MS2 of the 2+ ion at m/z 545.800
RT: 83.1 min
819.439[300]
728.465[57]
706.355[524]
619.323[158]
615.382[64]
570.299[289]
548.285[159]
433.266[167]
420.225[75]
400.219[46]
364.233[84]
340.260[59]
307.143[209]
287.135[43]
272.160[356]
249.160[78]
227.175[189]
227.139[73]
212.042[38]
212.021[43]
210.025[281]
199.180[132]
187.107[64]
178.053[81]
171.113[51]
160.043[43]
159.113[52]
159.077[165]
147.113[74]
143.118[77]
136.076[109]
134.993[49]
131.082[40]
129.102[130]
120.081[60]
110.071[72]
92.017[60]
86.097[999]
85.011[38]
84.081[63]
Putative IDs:
- TGLLSAGALC(+57.02)K (confidence 99%)
Backbone bonds with an ion: 8 of 10; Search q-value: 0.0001; Observed mass: 1089.585 Da
Fragment annotation:
- Imm-K-NH3, 84.081
- Imm-L/I, 86.097
- y1-H2O, 129.102
- a2, 131.082
- internal GL-CO, 143.118
- y1, 147.113
- b2, 159.077
- internal GL, 171.113
- internal LL-CO, 199.180
- internal LL, 227.175
- b3, 272.160
- internal SAGA, 287.135
- y2, 307.143
- y3, 420.225
- y5, 548.285
- y6, 619.323
- y7, 706.355
- y8, 819.439

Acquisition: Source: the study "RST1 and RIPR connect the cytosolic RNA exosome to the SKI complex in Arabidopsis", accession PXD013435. The origin of the sample is Arabidopsis thaliana. Experimental condition: strain: Col-0; material: flower buds. Protein cleavage by trypsin. The instrument was Q Exactive.